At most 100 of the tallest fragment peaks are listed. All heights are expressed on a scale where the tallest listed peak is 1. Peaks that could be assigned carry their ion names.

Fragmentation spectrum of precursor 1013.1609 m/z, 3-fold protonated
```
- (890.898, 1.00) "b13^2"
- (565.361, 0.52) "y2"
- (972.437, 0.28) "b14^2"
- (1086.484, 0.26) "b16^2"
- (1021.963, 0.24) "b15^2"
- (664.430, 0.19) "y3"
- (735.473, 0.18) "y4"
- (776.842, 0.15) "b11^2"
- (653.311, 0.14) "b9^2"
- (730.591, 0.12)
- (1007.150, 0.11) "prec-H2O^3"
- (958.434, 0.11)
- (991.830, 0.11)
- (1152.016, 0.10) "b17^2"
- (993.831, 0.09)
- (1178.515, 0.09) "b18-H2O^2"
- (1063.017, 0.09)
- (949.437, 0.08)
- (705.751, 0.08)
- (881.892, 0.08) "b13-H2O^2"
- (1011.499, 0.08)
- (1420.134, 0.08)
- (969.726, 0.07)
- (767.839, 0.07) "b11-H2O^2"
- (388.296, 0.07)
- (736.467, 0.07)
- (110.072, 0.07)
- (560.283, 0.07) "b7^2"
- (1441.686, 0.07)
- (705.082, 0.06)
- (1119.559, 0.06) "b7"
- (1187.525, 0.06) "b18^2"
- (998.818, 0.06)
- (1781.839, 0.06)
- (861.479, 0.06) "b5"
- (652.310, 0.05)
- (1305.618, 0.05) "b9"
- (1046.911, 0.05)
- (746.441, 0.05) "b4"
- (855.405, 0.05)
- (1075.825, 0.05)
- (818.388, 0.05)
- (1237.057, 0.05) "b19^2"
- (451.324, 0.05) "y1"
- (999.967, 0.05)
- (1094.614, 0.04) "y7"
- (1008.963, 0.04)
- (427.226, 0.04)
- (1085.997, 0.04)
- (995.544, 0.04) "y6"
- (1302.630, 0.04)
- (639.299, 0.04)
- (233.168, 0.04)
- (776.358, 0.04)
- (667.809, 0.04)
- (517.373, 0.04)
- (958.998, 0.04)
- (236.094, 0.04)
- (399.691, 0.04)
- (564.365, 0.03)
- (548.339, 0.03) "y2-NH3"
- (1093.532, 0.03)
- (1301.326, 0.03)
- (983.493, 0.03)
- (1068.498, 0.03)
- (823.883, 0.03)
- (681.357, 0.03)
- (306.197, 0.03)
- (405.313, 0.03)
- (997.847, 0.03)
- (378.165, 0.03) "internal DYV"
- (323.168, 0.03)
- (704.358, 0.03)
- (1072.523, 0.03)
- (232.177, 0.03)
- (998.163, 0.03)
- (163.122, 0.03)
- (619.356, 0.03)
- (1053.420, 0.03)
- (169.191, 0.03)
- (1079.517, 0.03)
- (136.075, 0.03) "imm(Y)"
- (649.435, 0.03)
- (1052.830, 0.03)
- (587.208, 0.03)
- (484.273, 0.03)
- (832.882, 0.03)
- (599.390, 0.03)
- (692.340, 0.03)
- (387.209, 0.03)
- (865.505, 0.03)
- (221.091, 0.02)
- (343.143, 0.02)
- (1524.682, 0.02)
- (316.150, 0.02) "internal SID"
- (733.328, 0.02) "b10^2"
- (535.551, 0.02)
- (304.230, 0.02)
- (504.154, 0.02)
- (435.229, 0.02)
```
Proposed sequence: [TMTpro]-LRGDDEEGEC[Carbamidomethyl]SIDYVEMAVNK[TMTpro], very strong, 99%
Elemental formula: C115[13C]14H207N29[15N]4O46S2 | Precursor mass error: -1.9 ppm | Cleavages seen: 14 of 20 | Source protein: Cytosolic 10-formyltetrahydrofolate dehydrogenase (ALDH1L1, O75891) | Observed mass: 3036.461 Da

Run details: The biological material was derived from Homo sapiens. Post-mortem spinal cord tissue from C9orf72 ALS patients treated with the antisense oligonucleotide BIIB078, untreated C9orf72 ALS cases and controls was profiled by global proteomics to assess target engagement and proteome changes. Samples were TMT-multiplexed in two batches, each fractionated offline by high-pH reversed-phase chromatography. Sample details: run type: fraction series; material: spinal cord tissue; extract: high-pH reversed-phase peptide fraction; fraction: 55. The proteins were cleaved with trypsin. The instrument was Orbitrap Astral, and the fragmentation method was HCD.